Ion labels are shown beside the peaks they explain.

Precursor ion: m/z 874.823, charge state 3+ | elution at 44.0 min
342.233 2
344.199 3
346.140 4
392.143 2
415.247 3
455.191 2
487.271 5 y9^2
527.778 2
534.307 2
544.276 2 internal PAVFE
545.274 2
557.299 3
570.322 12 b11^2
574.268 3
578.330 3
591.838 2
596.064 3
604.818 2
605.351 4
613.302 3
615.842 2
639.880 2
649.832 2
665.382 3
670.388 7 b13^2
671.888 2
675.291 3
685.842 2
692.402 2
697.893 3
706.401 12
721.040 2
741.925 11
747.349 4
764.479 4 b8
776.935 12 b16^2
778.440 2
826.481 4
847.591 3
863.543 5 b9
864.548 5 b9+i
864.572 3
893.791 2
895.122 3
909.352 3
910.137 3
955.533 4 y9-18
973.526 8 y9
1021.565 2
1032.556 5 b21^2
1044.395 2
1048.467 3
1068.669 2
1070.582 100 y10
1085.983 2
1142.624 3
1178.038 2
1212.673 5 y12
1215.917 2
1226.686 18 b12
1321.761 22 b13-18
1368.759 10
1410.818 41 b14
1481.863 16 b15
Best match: ALAAIRPAVFESLAAAPPTESLALSR (prob. 0.90)
Modifications: none; Elemental formula: C118H196N32O35; Source protein: ABC transporter, ATP-binding protein cydC (cydC, A0A0H3C4M4); Protein positions: 99-124; Precursor neutral mass: 2621.447 Da

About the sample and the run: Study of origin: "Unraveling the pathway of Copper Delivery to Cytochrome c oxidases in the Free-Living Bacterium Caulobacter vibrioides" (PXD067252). Derived from Caulobacter vibrioides NA1000. Washed cell pellets lysed by pressure disruption with 0.01% SDS; FASP with DTT/iodoacetamide and overnight trypsin digestion; nanoElute C18 25 cm nano-LC coupled to timsTOF Pro, DDA-PASEF, Mascot search. The proteins underwent trypsin digestion. Acquisition instrument: timsTOF Pro.